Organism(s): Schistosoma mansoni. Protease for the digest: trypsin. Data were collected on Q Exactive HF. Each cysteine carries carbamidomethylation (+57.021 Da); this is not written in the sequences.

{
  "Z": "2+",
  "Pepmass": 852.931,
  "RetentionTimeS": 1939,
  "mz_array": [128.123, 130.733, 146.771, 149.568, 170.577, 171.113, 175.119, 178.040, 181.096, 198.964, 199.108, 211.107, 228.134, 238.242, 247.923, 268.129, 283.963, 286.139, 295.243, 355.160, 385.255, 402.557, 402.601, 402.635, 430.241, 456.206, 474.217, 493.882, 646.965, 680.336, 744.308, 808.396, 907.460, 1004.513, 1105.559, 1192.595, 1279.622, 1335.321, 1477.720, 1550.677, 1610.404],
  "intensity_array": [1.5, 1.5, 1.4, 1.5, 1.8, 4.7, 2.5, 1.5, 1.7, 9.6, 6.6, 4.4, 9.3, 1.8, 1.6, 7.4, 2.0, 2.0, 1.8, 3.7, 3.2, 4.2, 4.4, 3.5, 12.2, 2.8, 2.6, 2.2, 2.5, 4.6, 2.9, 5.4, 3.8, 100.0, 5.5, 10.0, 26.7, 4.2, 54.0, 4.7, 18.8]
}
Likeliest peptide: VQPTSSTPVQSYPASR
Confidence: 99%
PTMs: none | Elemental formula: C73H117N21O26 | Bond coverage: 10 of 15 | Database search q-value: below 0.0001 | Neutral mass: 1703.847 Da
Peaks accounted for: y9 1004.513, y14 1477.720, y12 1279.622, y4 430.241, y11 1192.595, b2 228.134, internal-PTS-H2O 268.129, internal-PT 199.108, y10 1105.559, y7 808.396, internal-PT-CO 171.113, y6 680.336, b2-NH3 211.107, y8 907.460, internal-PTSST 474.217, y1 175.119, internal-PTS 286.139, internal-PT-H2O 181.096